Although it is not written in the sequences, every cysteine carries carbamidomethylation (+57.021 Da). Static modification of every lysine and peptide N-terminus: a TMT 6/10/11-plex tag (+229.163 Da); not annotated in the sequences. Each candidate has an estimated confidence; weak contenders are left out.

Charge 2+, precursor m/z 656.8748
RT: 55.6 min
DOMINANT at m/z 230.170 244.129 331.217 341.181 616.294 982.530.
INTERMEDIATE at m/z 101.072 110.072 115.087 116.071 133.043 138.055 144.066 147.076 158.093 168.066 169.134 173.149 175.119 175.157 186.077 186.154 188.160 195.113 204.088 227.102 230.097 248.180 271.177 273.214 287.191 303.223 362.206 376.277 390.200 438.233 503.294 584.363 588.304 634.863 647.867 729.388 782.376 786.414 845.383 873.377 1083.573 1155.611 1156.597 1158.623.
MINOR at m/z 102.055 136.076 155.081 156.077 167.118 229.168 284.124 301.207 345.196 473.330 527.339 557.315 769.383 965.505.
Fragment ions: whole tag 230.170; y9 982.530; b1 331.217; y1 175.119; a1 303.223; y7 786.414; parent-H2O++ 647.867; b4 584.363; y4 503.294; imm(Q) 101.072; y2-NH3 271.177; y1-NH3 158.093; y6 729.388; b3 527.339; int. GPE 284.124; y7-NH3 769.383; y9-NH3 965.505; imm(E) 102.055
Match: TPVGPESQIR
Match probability: 0.99
Chemical formula: C54[13C]4H98N15[15N]O18
Calculated monoisotopic mass: 1311.7350 Da
Precursor error: +0.1 ppm
Matched intensity: 38%
Bonds covered: 5 of 9
Protein: BPI fold containing family B member 2 (BPIFB2, F6UW76)
Protein positions: 195-204
Species: Equus caballus
Residues whose order the peaks leave open: P2-V3, P5-E6, S7-I9

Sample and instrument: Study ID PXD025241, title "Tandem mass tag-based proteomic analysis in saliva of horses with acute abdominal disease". This one is from Equus caballus. Experimental condition: material: saliva; mixed conditions: acute abdominal disease and healthy horses with pooled internal standard. Proteolysis: trypsin. The mass spectrometer used for acquisition was Q Exactive Plus.